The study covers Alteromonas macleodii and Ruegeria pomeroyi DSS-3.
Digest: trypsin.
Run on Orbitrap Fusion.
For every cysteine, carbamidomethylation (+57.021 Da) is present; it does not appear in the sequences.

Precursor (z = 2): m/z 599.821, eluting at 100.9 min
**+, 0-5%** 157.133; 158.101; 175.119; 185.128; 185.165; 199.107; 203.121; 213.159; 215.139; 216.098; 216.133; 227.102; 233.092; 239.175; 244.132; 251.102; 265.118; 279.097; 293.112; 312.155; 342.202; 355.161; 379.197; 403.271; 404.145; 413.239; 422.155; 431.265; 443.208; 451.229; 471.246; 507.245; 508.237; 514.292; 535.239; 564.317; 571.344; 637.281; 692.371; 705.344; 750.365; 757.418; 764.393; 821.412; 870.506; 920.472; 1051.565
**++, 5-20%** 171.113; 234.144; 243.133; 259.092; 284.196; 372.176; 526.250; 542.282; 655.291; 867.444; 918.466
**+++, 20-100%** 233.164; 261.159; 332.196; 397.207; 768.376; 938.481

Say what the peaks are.
157.133 LA-28 internal | 171.113 AV internal | 185.128 LA internal | 185.165 VL-28 internal | 213.159 VL internal | 215.139 LE-28 internal | 216.133 y2-18 | 233.092 YS-18 internal | 233.164 a2 | 234.144 y2 | 243.133 LE internal | 251.102 YS internal | 259.092 EE internal | 261.159 b2 | 265.118 EY-28 internal | 284.196 LAV internal | 293.112 EY internal | 332.196 b3 | 342.202 VLE internal | 372.176 LEE internal | 379.197 y3-18 | 397.207 y3 | 403.271 a4 | 404.145 EEY-18 internal | 413.239 AVLE internal | 422.155 EEY internal | 431.265 b4 | 471.246 VLEE internal | 508.237 y4-18 | 526.250 y4 | 535.239 LEEY internal | 637.281 y5-18 | 655.291 y5 | 750.365 y6-18 | 768.376 y6 | 867.444 y7 | 920.472 y8-18 | 938.481 y8 | 1051.565 y9

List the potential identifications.
FLAVLEEYSK
Conf.: 99%

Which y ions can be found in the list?
y2, y3, y4, y5, y6, y7, y8 and y9.

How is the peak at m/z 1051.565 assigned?
What appears at m/z 1051.565 is y9, namely the last 9 residues (LAVLEEYSK), charge 1+.

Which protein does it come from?
Protein HflK (SPO1329, Q5LTT3, Ruegeria pomeroyi), residues 320 to 329.